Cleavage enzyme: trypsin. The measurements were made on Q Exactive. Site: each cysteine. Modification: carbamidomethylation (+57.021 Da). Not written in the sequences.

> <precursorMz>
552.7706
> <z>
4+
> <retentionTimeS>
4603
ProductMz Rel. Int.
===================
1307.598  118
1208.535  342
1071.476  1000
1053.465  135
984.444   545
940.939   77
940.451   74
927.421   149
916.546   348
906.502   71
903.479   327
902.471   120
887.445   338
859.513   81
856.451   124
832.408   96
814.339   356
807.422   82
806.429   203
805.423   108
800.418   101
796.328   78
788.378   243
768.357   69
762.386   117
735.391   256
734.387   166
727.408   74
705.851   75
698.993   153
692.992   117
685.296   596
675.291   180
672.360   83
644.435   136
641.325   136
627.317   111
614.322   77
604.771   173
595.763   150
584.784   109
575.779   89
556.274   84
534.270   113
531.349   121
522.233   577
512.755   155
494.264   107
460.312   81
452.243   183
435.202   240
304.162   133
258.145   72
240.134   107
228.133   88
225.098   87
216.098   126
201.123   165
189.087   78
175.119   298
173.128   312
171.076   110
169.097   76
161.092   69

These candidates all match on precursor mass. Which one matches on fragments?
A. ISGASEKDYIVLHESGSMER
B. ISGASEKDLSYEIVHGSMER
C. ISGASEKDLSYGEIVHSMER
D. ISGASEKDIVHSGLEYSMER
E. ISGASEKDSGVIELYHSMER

Select D (ISGASEKDIVHSGLEYSMER).

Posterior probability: 99%
Annotated peaks: 173.13: a(2), 175.12: y(1), 201.12: b(2), 216.10: internal-SGA, 225.10: internal-HS, 240.13: b(3)-H2O, 258.15: b(3), 304.16: y(2), 435.20: y(3), 522.23: y(4), 595.76: y(10)-H2O^2, 604.77: y(10)^2, 641.33: b(13)^2, 685.30: y(5), 698.99: y(19)^3, 762.39: b(15)^2, 768.36: y(13)^2, 788.38: b(8), 796.33: y(6)-H2O, 814.34: y(6), 832.41: y(14)^2, 927.42: y(7), 940.45: y(16)^2, 984.44: y(8), 1053.47: y(9)-H2O, 1071.48: y(9), 1208.54: y(10), 1307.60: y(11)
Looks chimeric with: TVPASILMDR, 2+, precursor 551.80. Ions: 534.27: y(4), 734.39: y(6), 805.42: y(7), 902.47: y(8)